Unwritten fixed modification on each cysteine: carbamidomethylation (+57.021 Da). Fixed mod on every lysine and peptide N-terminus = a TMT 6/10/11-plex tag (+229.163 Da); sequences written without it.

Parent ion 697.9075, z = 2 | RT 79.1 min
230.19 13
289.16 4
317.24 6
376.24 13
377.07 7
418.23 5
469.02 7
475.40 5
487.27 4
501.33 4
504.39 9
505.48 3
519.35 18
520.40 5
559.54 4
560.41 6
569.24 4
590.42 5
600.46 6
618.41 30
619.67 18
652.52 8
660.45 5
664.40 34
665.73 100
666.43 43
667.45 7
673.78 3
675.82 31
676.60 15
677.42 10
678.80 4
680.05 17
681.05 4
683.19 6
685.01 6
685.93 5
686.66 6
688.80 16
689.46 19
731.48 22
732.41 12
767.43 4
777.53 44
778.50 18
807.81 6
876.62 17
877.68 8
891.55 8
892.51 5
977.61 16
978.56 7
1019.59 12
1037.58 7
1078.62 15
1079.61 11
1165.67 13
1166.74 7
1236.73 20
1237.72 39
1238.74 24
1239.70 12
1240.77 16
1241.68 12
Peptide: STTVLCQK (confident)
Calculated monoisotopic mass: 1393.8005 Da | Precursor error: -0.0 ppm | Bond coverage: 7 of 7 | Protein match: Large neutral amino acids transporter small subunit 1 (SLC7A5, Q01650) | Residues: 491-498 | Specificity: one end was not made by the enzyme | Residues whose order the peaks leave open: none
Matched peaks:
289.16 a1
317.24 b1
376.24 y1
418.23 b2
487.27 y2-17
501.33 b3-18
504.39 y2
505.48 y2 M+1
519.35 b3
520.40 b3 M+1
590.42 a4
600.46 b4-18
618.41 b4
664.40 y3
688.80 parent-18^2+
731.48 b5
732.41 b5 M+1
777.53 y4
778.50 y4 M+1
876.62 y5
877.68 y5 M+1
891.55 b6
892.51 b6 M+1
977.61 y6
978.56 y6 M+1
1019.59 b7
1078.62 y7
1079.61 y7 M+1

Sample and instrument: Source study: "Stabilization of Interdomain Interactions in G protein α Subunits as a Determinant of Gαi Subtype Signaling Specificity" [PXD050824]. The specimen is from Homo sapiens. The protease here was trypsin. Spectra were acquired by CID fragmentation; the instrument was Orbitrap Fusion. The fragment scans are low resolution (about ±0.5 m/z).